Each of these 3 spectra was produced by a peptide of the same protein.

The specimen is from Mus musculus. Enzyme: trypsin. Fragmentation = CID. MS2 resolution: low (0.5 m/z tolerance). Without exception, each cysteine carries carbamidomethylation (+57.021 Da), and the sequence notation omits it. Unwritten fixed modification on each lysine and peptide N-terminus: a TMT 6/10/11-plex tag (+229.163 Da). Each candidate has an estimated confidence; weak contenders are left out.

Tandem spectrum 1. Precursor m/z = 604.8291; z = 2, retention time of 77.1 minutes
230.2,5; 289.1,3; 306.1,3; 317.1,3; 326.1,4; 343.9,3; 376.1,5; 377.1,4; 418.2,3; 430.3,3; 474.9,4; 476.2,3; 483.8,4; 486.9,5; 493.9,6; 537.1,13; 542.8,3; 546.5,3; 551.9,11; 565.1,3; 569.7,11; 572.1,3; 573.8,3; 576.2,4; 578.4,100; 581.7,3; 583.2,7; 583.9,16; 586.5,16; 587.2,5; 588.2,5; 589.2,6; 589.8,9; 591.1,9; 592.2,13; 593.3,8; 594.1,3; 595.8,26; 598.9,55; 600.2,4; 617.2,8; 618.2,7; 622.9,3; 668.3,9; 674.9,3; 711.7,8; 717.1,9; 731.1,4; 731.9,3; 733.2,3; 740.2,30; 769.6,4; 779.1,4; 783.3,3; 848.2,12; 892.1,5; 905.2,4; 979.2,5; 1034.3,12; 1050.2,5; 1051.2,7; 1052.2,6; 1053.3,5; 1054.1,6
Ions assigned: 779.1: y(7), 317.1: b(1), 717.1: b(5), 848.2: b(6), 905.2: b(7), 1034.3: b(8), 343.9: y(3)-NH3, 289.1: a(1), 595.8: p-H2O 2+
Top hit: SLSSLMGER
Assignment confidence: secure, 98%

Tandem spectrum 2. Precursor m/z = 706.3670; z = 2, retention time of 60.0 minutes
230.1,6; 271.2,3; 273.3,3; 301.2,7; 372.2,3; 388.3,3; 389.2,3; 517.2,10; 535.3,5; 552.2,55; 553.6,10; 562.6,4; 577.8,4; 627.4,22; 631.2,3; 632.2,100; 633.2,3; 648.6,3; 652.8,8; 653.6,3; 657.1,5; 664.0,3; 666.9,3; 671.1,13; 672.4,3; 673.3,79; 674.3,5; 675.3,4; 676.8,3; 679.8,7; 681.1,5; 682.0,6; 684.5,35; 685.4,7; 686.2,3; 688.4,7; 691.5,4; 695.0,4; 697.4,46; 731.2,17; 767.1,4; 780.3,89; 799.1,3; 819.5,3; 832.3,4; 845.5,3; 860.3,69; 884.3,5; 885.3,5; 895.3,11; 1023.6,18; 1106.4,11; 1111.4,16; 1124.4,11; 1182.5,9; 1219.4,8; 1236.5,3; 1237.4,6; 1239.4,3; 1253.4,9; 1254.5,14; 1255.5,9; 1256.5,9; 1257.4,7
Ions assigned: 389.2: y(3), 552.2: y(4), 780.3: y(6), 895.3: y(7), 1111.4: y(9), 301.2: b(1), 388.3: b(2), 517.2: b(3), 632.2: b(4), 731.2: b(5), 860.3: b(6), 1023.6: b(7), 1124.4: b(8), 1237.4: b(9), 271.2: y(2)-NH3, 372.2: y(3)-NH3, 535.3: y(4)-NH3, 1106.4: b(8)-H2O, 1219.4: b(9)-H2O, 697.4: p-H2O 2+, 633.2: b(4) isotope
Top hit: ASEDVEYTLR
Assignment confidence: secure, 99%

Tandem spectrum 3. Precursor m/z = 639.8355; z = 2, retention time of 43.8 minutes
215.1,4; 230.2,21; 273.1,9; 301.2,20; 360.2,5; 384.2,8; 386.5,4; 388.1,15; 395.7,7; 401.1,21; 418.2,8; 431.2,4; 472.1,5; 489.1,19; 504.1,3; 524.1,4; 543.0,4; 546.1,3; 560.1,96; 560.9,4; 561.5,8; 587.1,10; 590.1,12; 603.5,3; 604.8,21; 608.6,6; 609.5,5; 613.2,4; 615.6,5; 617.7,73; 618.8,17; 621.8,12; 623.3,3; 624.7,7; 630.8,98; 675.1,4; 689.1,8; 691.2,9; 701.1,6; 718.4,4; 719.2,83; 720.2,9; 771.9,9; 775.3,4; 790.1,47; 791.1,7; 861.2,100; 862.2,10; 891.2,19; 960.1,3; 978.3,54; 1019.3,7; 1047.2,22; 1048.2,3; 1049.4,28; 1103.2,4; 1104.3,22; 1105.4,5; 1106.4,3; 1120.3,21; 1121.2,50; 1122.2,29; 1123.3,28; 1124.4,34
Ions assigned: 418.2: y(3), 560.1: y(5), 689.1: y(6), 790.1: y(7), 891.2: y(8), 978.3: y(9), 301.2: b(1), 388.1: b(2), 590.1: b(4), 719.2: b(5), 861.2: b(7), 1047.2: b(8), 1104.3: b(9), 401.1: y(3)-NH3, 543.0: y(5)-NH3, 960.1: y(9)-H2O, 701.1: b(5)-H2O, 273.1: a(1), 691.2: a(5), 1019.3: a(8), 489.1: b(3) or y(4), 630.8: p-H2O 2+, 720.2: b(5) isotope, 791.1: y(7) isotope, 862.2: b(7) isotope, 1048.2: b(8) isotope, 1105.4: b(9) isotope
Top hit: ASTTEAAWGR
Assignment confidence: secure, 99%

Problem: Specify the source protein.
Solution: Proton myo-inositol cotransporter (Slc2a13, Q3UHK1).

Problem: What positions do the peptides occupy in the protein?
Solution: ASEDVEYTLR (5-14), SLSSLMGER (15-23), ASTTEAAWGR (462-471).

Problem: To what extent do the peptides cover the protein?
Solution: 29 of 637 amino acid residues (5%).